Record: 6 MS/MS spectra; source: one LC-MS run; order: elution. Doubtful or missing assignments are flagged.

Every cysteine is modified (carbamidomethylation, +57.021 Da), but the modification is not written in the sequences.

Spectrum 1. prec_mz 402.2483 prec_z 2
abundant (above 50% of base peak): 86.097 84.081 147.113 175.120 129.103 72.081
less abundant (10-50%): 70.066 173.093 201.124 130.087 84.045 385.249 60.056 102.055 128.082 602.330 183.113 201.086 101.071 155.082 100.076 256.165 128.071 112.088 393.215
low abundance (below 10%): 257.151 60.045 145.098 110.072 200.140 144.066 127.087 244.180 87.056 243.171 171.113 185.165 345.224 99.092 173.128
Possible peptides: no peptide assigned

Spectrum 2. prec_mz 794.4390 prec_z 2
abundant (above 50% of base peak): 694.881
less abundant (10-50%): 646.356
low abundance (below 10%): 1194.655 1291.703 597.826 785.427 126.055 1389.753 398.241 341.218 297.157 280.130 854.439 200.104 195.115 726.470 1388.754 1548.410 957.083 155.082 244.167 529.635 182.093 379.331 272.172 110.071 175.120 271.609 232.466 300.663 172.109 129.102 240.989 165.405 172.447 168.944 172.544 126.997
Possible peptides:
1) QAPPPSQTLAAQGPPK - 0.90
Modified residues: none | Chemical formula: C70H114N20O22 | Precursor mass error: +13.7 ppm
Assignments:
y(1)-H2O	129.102
int(GP)	155.082
a(2)	172.109
b(2)-H2O	182.093
int(PP)	195.115
b(2)	200.104
y(2)	244.167
b(3)-NH3	280.130
b(3)	297.157
y(3)	341.218
y(4)	398.241
y(12)++	597.826
y(13)++	646.356
y(14)++	694.881
precursor-H2O++	785.427
y(12)	1194.655
y(13)	1291.703
y(14)	1388.754

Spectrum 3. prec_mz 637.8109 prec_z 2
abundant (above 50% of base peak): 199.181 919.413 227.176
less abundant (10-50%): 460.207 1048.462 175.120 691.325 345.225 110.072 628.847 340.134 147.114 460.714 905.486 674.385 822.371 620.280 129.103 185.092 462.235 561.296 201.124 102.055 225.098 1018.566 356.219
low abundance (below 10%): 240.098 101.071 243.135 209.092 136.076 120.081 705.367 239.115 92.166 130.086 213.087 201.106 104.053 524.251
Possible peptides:
1) DPDCLLVATDR - 0.90
Modified residues: only the fixed ones | Chemical formula: C52H87N15O20S | Precursor mass error: +7.8 ppm
Assignments:
y(1)	175.120
a(2)	185.092
b(2)	213.087
y(4)	462.235
y(5)	561.296
y(6)	674.385

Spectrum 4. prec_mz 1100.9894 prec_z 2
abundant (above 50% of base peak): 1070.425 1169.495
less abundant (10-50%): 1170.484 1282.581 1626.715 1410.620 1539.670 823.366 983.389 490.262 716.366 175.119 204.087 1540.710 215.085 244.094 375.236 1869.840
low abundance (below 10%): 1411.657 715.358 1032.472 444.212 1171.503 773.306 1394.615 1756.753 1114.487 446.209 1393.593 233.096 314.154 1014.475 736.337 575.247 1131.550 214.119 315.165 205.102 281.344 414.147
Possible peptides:
1) MTVNESEQLVSCSMDDTVR - 0.99
Modified residues: only the fixed ones | Chemical formula: C86H145N25O36S3 | Precursor mass error: +8.9 ppm
Assignments:
y(1)	175.119
a(2)	205.102
int(VN)	214.119
b(2)-H2O	215.085
b(2)	233.096
int(NE)	244.094
b(3)-H2O	314.154
int(TVN)	315.165
y(3)	375.236
int(TVNE)	444.212
b(4)	446.209
y(4)	490.262
b(5)	575.247
y(6)	736.337
b(7)-H2O	773.306
y(7)	823.366
y(8)	983.389
b(9)	1032.472
y(9)	1070.425
b(10)	1131.550
y(10)	1169.495
y(11)	1282.581
y(12)-NH3	1393.593
y(12)	1410.620
y(13)	1539.670
y(14)	1626.715

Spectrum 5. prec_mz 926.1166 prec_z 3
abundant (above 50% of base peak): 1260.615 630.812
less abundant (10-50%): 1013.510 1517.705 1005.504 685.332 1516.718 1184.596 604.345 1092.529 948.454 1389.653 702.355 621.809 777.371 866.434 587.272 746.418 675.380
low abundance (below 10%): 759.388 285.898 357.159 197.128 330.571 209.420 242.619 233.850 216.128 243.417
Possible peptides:
1) LSSGEHIAAFCLTEPASGSDAASIQTR - 0.90
Modified residues: only the fixed ones | Chemical formula: C116H186N34O43S | Precursor mass error: +5.3 ppm
Assignments:
b(11)++	587.272
y(5)	604.345
y(13)-H2O++	621.809
y(13)++	630.812
y(6)	675.380
b(13)-H2O++	685.332
y(7)	746.418
b(9)	866.434
y(10)	1005.504
b(10)	1013.510
y(11)	1092.529
y(13)	1260.615
y(14)	1389.653
b(14)	1516.718

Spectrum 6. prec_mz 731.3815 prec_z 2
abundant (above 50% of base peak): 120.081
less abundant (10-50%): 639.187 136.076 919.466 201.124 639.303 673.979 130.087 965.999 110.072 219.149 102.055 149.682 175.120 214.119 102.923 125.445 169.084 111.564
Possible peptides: no peptide assigned

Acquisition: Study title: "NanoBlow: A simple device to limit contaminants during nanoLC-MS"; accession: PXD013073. The sample was sourced from Mus musculus. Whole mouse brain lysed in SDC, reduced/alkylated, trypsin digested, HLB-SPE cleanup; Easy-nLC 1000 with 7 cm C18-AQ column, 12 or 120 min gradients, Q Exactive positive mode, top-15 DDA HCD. Sample conditions: material: brain tryptic digest; dose: 100 ng peptide injected. Digestion of the proteins employed trypsin. The mass spectrometer used was Q Exactive, with HCD as the fragmentation method.